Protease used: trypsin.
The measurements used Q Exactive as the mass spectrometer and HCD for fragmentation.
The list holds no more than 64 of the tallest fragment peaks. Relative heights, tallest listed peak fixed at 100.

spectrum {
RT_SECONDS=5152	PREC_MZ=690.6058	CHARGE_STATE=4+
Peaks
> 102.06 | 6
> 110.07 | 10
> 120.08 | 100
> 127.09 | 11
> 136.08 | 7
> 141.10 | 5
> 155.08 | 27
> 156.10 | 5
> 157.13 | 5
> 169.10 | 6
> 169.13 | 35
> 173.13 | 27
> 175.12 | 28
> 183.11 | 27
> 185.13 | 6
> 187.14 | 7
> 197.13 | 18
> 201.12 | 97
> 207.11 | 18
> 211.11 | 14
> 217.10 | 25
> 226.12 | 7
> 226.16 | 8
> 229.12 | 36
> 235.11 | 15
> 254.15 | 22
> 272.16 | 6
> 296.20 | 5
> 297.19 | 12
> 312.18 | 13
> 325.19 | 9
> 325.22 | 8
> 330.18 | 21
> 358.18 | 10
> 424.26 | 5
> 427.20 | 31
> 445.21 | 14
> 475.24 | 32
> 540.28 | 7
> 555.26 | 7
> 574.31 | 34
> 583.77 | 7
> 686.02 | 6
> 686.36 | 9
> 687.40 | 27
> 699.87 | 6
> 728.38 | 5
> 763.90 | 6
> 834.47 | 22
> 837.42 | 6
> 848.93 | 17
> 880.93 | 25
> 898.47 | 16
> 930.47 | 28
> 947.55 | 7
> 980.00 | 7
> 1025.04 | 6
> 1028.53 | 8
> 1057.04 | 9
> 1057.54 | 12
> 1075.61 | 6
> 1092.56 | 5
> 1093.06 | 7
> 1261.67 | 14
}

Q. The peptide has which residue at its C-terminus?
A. Arginine, written R.

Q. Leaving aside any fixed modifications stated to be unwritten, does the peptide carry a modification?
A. Yes, the peptide carries oxidation on M12.

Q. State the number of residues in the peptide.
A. 25 residues in total.

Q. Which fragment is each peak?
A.
* 175.12 = y1
* 312.18 = y2
* 475.24 = y3
* 574.31 = y4
* 687.40 = y5
* 834.47 = y6
* 947.55 = y7
* 1075.61 = y8
* 1261.67 = y10
* 699.87 = y11++
* 728.38 = y12++
* 763.90 = y13++
* 837.42 = y14++
* 880.93 = y15++
* 930.47 = y16++
* 980.00 = y17++
* 1028.53 = y18++
* 686.02 = y18+++
* 1057.04 = y19++
* 1092.56 = y20++
* 229.12 = b2
* 848.93 = y15-CH4SO++
* 898.47 = y16-CH4SO++
* 1025.04 = y19-CH4SO++
* 211.11 = b2-H2O
* 358.18 = b3-H2O
* 445.21 = b4-H2O
* 102.06 = a1
* 201.12 = a2
* 686.36 = precursor-NH3++++
* 127.09 = internal GP-CO
* 155.08 = internal GP
* 157.13 = internal LA-CO
* 169.13 = internal PV-CO
* 185.13 = internal LA
* 197.13 = internal PV
* 207.11 = internal FS-CO
* 217.10 = internal FS-H2O
* 226.12 = internal AGP
* 235.11 = internal FS
* 254.15 = internal GPV
* 272.16 = internal SLA
* 296.20 = internal PVV
* 325.19 = internal AGPV
* 110.07 = Imm-H
* 120.08 = Imm-F
* 136.08 = Imm-Y
* 1057.54 = y19++ iso1
* 1093.06 = y20++ iso1

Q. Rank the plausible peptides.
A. {"EVFSLAGPVVSM(+15.99)AGHGEQLFIVYHR": "confident"}